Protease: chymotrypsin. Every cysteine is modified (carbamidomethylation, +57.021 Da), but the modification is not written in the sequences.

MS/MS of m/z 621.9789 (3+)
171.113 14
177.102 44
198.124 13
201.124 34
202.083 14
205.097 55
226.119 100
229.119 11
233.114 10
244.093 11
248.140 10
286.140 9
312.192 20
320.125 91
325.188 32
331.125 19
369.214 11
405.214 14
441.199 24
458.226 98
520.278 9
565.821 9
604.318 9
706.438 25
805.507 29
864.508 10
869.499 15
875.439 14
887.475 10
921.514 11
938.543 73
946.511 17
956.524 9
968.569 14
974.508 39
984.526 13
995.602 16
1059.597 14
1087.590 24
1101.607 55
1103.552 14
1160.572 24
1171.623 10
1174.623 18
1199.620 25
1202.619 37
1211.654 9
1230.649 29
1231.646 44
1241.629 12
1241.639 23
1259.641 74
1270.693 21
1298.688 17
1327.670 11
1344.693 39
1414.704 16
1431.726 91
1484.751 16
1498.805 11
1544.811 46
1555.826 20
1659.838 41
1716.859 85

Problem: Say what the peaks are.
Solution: 177.102 a2, 198.124 internal PQ-CO, 201.124 internal LS, 202.083 internal SN, 205.097 b2, 226.119 internal PQ, 229.119 internal DL, 233.114 y2, 244.093 internal NE, 286.140 internal GDL, 320.125 b3, 325.188 internal VPQ, 331.125 internal SNE, 441.199 y4-NH3, 458.226 y4, 706.438 internal PRKVPQ, 921.514 y8-NH3, 938.543 y8, 1101.607 y9, 1230.649 y10, 1231.646 y10 13C, 1327.670 y11-NH3, 1344.693 y11, 1414.704 y12-NH3, 1431.726 y12, 1544.811 y13, 1659.838 y14, 1716.859 y15

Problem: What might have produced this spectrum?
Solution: FGDLSNEYPRKVPQVD - 99%

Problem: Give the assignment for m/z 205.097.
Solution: m/z 205.097, ion b2, the first 2 residues (FG), charge 1+.

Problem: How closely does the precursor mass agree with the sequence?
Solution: We calculate m/z 621.9794, so the error is -0.8 ppm.